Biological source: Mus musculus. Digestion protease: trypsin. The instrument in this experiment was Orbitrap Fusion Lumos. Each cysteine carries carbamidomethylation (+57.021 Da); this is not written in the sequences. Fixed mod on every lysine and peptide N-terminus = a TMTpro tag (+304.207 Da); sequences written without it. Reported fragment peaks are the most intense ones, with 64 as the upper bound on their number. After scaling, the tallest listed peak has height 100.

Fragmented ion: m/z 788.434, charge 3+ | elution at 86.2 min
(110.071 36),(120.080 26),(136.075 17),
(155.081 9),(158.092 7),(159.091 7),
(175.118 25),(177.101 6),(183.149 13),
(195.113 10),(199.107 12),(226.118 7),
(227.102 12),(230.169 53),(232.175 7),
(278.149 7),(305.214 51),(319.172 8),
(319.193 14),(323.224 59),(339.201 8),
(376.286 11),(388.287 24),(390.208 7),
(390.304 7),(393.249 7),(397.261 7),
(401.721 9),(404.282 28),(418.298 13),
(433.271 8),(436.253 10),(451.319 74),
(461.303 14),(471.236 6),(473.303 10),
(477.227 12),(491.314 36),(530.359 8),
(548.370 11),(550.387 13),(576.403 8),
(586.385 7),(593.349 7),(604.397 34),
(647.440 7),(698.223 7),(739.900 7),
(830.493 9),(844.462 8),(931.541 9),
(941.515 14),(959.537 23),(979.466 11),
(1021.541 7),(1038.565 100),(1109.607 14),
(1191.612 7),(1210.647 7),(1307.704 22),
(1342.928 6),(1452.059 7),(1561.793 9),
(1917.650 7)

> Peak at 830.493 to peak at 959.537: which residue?
The observed gap, 129.044, agrees with the residue mass of glutamate (E), 129.043.

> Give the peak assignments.
y1-NH3	158.092
y1	175.118
intact tag	305.214
y3	319.172
a1	376.286
y4	390.208
b1	404.282
b2-H2O	473.303
b2	491.314
a3	576.403
b3-H2O	586.385
b3	604.397
b5	830.493
y8	844.462
a6	931.541
y9	941.515
b6	959.537
y10-NH3	1021.541
y10	1038.565
y11	1109.607
y12	1210.647
y13	1307.704

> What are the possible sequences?
VSLPEEPPTAPPQNVIASGR
P(correct): 0.99

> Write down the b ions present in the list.
b1, b2, b3, b5 and b6.